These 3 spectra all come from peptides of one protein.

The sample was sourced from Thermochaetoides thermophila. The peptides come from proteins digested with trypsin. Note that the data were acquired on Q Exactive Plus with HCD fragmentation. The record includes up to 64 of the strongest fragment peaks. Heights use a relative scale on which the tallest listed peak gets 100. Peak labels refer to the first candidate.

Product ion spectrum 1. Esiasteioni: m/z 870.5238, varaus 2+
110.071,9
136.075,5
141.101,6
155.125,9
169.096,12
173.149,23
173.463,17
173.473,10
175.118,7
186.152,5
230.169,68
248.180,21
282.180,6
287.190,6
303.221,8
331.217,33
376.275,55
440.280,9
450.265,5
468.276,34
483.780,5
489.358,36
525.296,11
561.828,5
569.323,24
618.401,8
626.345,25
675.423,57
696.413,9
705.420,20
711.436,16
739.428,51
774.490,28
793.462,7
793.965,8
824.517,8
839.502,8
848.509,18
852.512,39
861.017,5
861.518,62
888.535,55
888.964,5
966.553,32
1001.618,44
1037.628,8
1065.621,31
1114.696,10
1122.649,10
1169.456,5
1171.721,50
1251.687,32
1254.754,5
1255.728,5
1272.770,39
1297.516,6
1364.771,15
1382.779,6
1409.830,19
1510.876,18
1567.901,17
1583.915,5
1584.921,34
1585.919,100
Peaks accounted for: y(1) (376.275), y(2) (489.358), y(3) (618.401), y(4) (675.423), y(5) (774.490), y(6) (888.535), y(7) (1001.618), y(8) (1114.696), y(9) (1171.721), y(10) (1272.770), y(11) (1409.830), y(11)^2 (705.420), b(1) (331.217), b(2) (468.276), b(3) (569.323), b(4) (626.345), b(5) (739.428), b(6) (852.512), b(7) (966.553), b(7)^2 (483.780), b(8) (1065.621), b(9) (1122.649), b(9)^2 (561.828), b(10) (1251.687), b(11) (1364.771), y(10)-H2O (1254.754), y(11)-H2O^2 (696.413), b(2)-H2O (450.265), a(1) (303.221), a(2) (440.280), a(5) (711.436), a(6) (824.517), a(8) (1037.628), p-H2O^2 (861.518), imm(H) (110.071), tag ion (230.169)
Sequence: [TMT6plex]-THTGLINVGEIK[TMT6plex] (prob. 0.99)

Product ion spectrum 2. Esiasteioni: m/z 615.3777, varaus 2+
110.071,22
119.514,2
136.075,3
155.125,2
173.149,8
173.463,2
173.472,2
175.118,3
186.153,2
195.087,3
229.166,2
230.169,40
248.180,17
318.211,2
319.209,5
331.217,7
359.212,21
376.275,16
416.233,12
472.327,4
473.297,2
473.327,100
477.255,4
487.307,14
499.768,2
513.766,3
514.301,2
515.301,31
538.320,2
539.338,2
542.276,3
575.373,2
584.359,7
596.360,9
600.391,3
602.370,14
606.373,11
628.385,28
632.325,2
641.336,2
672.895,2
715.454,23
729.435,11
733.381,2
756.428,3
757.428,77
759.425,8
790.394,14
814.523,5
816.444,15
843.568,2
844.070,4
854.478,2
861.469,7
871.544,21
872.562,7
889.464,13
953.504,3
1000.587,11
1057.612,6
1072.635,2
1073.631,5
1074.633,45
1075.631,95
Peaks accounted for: y(1) (376.275), y(2) (473.327), y(3) (602.370), y(4) (715.454), y(5) (814.523), y(6) (871.544), b(1) (359.212), b(2) (416.233), b(3) (515.301), b(4) (628.385), b(5) (757.428), b(6) (854.478), y(3)-H2O (584.359), a(1) (331.217), a(3) (487.307), a(4) (600.391), a(5) (729.435), p-H2O^2 (606.373), tag ion (230.169)
Sequence: [TMT6plex]-EGVLEPK[TMT6plex] (prob. 0.99)

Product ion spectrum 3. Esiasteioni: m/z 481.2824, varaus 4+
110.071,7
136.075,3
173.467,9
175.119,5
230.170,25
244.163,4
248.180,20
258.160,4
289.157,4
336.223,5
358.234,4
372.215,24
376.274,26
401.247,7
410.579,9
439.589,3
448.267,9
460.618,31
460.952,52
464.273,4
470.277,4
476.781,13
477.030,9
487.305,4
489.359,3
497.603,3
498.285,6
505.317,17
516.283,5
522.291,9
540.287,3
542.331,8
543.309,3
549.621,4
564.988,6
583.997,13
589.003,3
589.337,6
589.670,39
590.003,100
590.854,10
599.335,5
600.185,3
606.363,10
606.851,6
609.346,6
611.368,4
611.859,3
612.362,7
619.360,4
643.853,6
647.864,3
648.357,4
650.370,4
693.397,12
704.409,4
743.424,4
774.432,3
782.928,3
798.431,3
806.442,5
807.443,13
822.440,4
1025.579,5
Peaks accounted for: y(1) (376.274), y(2) (505.317), y(3) (606.363), y(4) (693.397), y(5) (822.440), y(7)^2 (647.864), y(8)^2 (704.409), b(2)^2 (258.160), b(4) (743.424), b(4)^2 (372.215), b(6)^3 (410.579), b(7)^3 (439.589), b(9)^3 (516.283), y(2)-H2O (487.305), y(3)-NH3 (589.337), b(2)-NH3 (498.285), b(3)-NH3 (611.368), b(5)-NH3^2 (542.331), b(6)-NH3^2 (606.851), b(7)-NH3^2 (650.370), p-H2O^4 (476.781), p-NH3^4 (477.030), tag ion (230.170)
Sequence: [TMT6plex]-RELDK[TMT6plex]ESTEK[TMT6plex] (prob. 0.99)

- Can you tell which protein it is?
  catechol O-methyltransferase (CTHT_0037350, G0S7X6, Chaetomium thermophilum).

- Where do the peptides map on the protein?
  THTGLINVGEIK (60-71), EGVLEPK (156-162), RELDKESTEK (219-228).

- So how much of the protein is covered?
  Coverage: 29 of 262 residues, 11%.